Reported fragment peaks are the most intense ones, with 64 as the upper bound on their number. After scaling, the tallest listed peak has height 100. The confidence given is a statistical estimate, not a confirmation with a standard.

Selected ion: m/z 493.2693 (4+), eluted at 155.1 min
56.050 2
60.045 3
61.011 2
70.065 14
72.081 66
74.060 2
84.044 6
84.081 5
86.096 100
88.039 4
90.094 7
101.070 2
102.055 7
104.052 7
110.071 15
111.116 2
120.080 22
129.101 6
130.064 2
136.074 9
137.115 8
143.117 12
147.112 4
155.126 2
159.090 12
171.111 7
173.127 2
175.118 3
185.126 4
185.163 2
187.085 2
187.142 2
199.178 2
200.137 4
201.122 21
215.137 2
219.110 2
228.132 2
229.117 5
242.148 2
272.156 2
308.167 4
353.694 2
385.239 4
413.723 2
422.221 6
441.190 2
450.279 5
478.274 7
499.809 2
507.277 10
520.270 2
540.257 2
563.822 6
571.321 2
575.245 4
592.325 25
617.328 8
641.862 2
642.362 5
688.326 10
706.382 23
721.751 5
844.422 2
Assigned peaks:
60.045 → imm(S)
70.065 → imm(P)
72.081 → imm(V)
84.044 → imm(E-H2O)
84.081 → imm(K-NH3)
86.096 → imm(L/I)
88.039 → imm(D)
102.055 → imm(E)
104.052 → imm(M)
110.071 → imm(H)
120.080 → imm(F)
143.117 → int(GL-CO)
171.111 → int(GL)
175.118 → y1
200.137 → b2
201.122 → int(DL-CO)
228.132 → int(GLG)
229.117 → int(DL)
308.167 → int(GLH)
353.694 → y6 2+
422.221 → y7 2+
507.277 → y9 2+
563.822 → y10 2+
575.245 → b5
592.325 → y11 2+
641.862 → y12 2+
688.326 → b6
706.382 → y6
844.422 → b8
Sequences that fit:
  AKEMDLVGLGLHPLFSSR: confident
Modifications: none | Formula: C88H144N24O25S | Monoisotopic mass: 1969.0455 Da | Protein match: ATP-dependent RNA helicase DDX54 (DDX54, Q8TDD1) | Precursor neutral mass: 1969.048 Da

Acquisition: Sample origin: Homo sapiens. Sample conditions: strain: U2OS; material: cells; method: SILAC labelling, Q Exactive. Digestion was done with trypsin. Fragmentation = HCD.